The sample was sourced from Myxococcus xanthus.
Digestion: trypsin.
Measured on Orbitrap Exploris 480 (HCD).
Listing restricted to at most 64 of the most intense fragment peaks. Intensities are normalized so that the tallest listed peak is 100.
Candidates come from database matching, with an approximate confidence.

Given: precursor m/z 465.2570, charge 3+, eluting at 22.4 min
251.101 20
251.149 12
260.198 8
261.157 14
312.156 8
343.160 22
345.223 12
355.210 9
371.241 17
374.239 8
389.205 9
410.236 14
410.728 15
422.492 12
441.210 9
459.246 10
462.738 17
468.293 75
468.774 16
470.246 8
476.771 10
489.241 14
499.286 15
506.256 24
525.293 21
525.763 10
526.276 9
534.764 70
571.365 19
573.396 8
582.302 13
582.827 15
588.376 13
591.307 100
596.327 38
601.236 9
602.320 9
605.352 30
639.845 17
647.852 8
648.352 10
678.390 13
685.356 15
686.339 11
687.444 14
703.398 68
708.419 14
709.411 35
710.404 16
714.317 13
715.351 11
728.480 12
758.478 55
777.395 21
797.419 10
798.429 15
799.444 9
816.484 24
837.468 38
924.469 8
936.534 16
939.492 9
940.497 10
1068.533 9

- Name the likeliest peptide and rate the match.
  VLLGSFGDHPPVR
ID confidence: high

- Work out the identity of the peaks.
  {"y(3)": 371.241, "y(4)": 468.293, "y(5)": 605.352, "y(7)": 777.395, "y(7)++": 389.205, "y(8)": 924.469, "y(8)++": 462.738, "y(9)++": 506.256, "y(10)": 1068.533, "y(10)++": 534.764, "y(11)++": 591.307, "y(12)++": 647.852, "y(10)-H2O++": 525.763, "y(11)-H2O++": 582.302, "y(12)++ 13C": 648.352}

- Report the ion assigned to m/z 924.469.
  The ion y(8) gives the peak at m/z 924.469; it corresponds to the last 8 residues (FGDHPPVR), charge 1+.

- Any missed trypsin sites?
  No missed sites.

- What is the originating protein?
  Probable potassium transport system protein Kup (kup, Q1DFF8), residues 491 to 503.